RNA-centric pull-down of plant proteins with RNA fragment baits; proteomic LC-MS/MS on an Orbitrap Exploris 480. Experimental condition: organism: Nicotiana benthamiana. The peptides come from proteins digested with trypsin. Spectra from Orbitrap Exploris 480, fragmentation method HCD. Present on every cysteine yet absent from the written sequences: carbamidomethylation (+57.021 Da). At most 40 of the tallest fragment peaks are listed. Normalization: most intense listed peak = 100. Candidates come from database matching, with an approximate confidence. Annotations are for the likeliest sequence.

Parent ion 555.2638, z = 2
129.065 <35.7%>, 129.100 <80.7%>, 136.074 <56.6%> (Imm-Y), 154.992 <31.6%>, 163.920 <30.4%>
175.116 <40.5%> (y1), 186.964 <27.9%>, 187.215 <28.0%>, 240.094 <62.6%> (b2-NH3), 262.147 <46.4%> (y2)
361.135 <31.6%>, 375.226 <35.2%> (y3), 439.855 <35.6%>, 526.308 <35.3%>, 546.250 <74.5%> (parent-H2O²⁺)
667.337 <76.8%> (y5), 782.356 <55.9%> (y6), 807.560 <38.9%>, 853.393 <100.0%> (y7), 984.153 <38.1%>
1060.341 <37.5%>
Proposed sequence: QQADYELSR
Probability correct: 0.99
Mods: none
Elemental formula: C46H72N14O18
Calculated mass: 1108.5149 Da
Explained intensity: 55%
Cleavages seen: 6 of 8
Observed mass: 1108.513 Da